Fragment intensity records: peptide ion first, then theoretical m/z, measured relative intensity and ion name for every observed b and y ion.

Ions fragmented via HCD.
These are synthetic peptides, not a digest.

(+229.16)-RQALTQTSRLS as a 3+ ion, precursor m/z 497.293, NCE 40
106.05[18] <y1>
193.64[33] <b1++>
219.13[19] <y2>
257.67[40] <b2++>
282.16[3] <y5++>
293.19[48] <b3++>
346.19[4] <y6++>
349.73[36] <b4++>
375.24[12] <y3>
386.27[51] <b1>
396.71[1] <y7++>
400.25[40] <b5++>
462.27[52] <y4>
464.28[84] <b6++>
514.33[7] <b2>
514.81[49] <b7++>
558.32[43] <b8++>
563.31[100] <y5>
585.37[13] <b3>
636.37[3] <b9++>
691.37[55] <y6>
698.45[7] <b4>
792.42[64] <y7>
799.50[6] <b5>
905.51[10] <y8>
927.56[4] <b6>
976.54[9] <y9>
1104.60[6] <y10>

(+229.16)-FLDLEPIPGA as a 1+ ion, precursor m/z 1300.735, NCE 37
244.13[15] <y3>
377.24[24] <b1>
490.32[13] <b2>
605.35[100] <b3>
718.43[21] <b4>
847.48[28] <b5>
944.53[13] <b6>
1057.61[2] <b7>

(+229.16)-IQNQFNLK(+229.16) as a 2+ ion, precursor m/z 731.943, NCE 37
343.25[100] <b1>
376.28[93] <y1>
471.31[59] <b2>
489.36[41] <y2>
585.36[39] <b3>
603.40[52] <y3>
713.41[61] <b4>
750.47[48] <y4>
860.48[41] <b5>
878.53[25] <y5>
974.53[50] <b6>
992.57[38] <y6>
1087.61[31] <b7>
1120.63[44] <y7>

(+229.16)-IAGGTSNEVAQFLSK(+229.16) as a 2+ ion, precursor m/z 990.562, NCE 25
343.25[100] <b1>
376.28[48] <y1>
414.29[67] <b2>
463.31[77] <y2>
471.31[22] <b3>
528.33[16] <b4>
576.39[44] <y3>
629.38[23] <b5>
716.41[15] <b6>
723.46[46] <y4>
819.44[20] <y14++>
851.52[36] <y5>
922.56[62] <y6>
959.50[53] <b8>
1021.62[38] <y7>
1058.57[55] <b9>
1129.61[37] <b10>
1150.67[11] <y8>
1257.66[34] <b11>
1264.71[14] <y9>
1351.74[20] <y10>
1404.73[24] <b12>
1452.79[9] <y11>
1517.82[31] <b13>
1566.83[34] <y13>
1604.85[20] <b14>
1637.87[50] <y14>

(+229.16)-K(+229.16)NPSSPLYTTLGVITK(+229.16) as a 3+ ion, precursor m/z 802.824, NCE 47
294.22[9] <b1++>
351.24[43] <b2++>
376.28[67] <y1>
399.77[13] <b3++>
443.28[65] <b4++>
477.32[74] <y2>
486.80[100] <b5++>
535.32[12] <b6++>
587.43[33] <b1>
590.41[40] <y3>
591.87[53] <b7++>
673.40[12] <b8++>
689.48[9] <y4>
701.47[45] <b2>
723.92[3] <b9++>
746.50[29] <y5>
798.52[4] <b3>
859.58[8] <y6>
885.56[14] <b4>
960.63[4] <y7>
972.59[19] <b5>
1061.68[2] <y8>
1182.72[5] <b7>
1224.74[1] <y9>

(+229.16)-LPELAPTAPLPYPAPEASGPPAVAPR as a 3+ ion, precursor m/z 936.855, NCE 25
175.12[3] <y1>
272.17[10] <y2>
343.21[14] <y3>
343.25[7] <b1>
569.35[3] <b3>
574.81[93] <y12++>
658.85[100] <y14++>
682.43[14] <b4>
707.42[17] <y7>
740.38[7] <y15++>
753.47[72] <b5>
764.44[17] <y8>
788.91[72] <y16++>
851.47[21] <y9>
893.98[17] <y18++>
922.51[17] <y10>
929.50[3] <y19++>
951.57[10] <b7>
1022.61[72] <b8>
1148.61[59] <y12>
1219.64[7] <y13>
1232.75[93] <b10>
1316.70[72] <y14>
1479.76[7] <y15>
1492.86[34] <b12>
1576.81[31] <y16>
1660.95[7] <b14>